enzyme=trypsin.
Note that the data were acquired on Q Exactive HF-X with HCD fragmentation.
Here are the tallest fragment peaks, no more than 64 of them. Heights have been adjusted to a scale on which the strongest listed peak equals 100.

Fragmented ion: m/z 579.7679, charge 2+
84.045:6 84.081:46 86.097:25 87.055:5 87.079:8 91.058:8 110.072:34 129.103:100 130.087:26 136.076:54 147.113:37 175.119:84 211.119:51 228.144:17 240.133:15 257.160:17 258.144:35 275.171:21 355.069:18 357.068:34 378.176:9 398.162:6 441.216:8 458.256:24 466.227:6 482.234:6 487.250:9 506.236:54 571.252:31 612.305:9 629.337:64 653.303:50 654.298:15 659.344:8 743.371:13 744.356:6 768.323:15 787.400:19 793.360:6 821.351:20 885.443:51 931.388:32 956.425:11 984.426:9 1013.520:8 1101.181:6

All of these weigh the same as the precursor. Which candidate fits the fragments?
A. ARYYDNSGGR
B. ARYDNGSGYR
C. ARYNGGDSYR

Choice B (ARYDNGSGYR).

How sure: 99%
Annotation: y1 175.119, y4 482.234, y6 653.303, y7 768.323, y8 931.388, b2 228.144, b4 506.236, b8 821.351, b9 984.426, y3-NH3 378.176, b2-NH3 211.119, a8 793.360, a9 956.425, parent-NH3^2+ 571.252, imm(N) 87.055, imm(Y) 136.076